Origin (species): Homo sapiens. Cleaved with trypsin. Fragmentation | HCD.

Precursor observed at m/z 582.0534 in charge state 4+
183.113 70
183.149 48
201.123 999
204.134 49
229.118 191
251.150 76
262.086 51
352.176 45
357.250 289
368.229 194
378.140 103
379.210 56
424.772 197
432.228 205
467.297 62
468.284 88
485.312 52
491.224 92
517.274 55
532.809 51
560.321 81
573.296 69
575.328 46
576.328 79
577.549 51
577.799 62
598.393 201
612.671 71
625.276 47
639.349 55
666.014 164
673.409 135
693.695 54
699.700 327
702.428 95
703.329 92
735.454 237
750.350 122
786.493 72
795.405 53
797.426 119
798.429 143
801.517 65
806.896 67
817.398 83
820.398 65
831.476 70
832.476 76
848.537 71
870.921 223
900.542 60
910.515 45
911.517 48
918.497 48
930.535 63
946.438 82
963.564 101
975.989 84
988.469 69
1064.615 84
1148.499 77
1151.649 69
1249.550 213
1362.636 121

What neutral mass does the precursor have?
From (m/z − 1.00728) × 4 we get 2324.184 Da.

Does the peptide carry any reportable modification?
Yes (carbamidomethylation on C4).

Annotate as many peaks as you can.
357.250 y3
485.312 y4
598.393 y5
735.454 y6
368.229 y6++
848.537 y7
424.772 y7++
963.564 y8
1064.615 y9
532.809 y9++
1151.649 y10
576.328 y10++
918.497 y16++
612.671 y16+++
666.014 y17+++
699.700 y18+++
229.118 b2
1362.636 b12
467.297 y4-H2O
468.284 y4-NH3
201.123 a2
577.549 p-H2O++++
577.799 p-NH3++++
251.150 int(IH)
262.086 int(TC[+57.0215])
379.210 int(HLQ)

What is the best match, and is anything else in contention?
{"DLTC[+57.0215]LRASQESTDIHLQPLK": "firm"}

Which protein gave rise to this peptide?
Zinc finger protein 397 (ZNF397, Q8NF99), residues 152 to 171.